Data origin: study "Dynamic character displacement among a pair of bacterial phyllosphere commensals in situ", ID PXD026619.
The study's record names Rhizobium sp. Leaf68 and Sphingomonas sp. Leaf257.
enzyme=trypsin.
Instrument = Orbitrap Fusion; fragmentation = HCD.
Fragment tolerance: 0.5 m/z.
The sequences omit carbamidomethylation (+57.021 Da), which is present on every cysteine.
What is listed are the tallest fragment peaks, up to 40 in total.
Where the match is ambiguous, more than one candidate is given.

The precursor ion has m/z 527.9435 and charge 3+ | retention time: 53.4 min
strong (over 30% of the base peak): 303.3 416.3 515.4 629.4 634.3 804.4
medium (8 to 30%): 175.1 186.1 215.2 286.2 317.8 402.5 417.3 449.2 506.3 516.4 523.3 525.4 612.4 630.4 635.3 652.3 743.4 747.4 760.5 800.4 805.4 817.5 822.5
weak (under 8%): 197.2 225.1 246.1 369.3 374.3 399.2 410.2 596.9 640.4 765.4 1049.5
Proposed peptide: ELSHGQLGMNVLQR
ID confidence: almost certain, 99%
Modified residues: none | Molecular formula: C66H112N22O21S | Theoretical neutral mass: 1580.8093 Da | Precursor error: -0.4 ppm | Backbone bonds with an ion: 8 of 13 | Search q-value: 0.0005
Explained peaks: 175.1 y1 | 215.2 a2 | 225.1 b2-H2O | 286.2 y2-NH3 | 303.3 y2 | 374.3 b7-H2O²⁺ | 399.2 y3-NH3 | 416.3 y3 | 417.3 y3+i | 449.2 b4-H2O | 506.3 b5-H2O | 515.4 y4 | 516.4 y4+i | 525.4 b10-H2O²⁺ | 612.4 y5-NH3 | 629.4 y5 | 630.4 y5+i | 634.3 b6-H2O | 640.4 b12²⁺ | 652.3 b6 | 743.4 y6-NH3 | 747.4 b7-H2O | 760.5 y6 | 765.4 b7 | 800.4 y7-NH3 | 804.4 b8-H2O | 805.4 b8-H2O+i | 817.5 y7 | 822.5 b8 | 1049.5 b10-H2O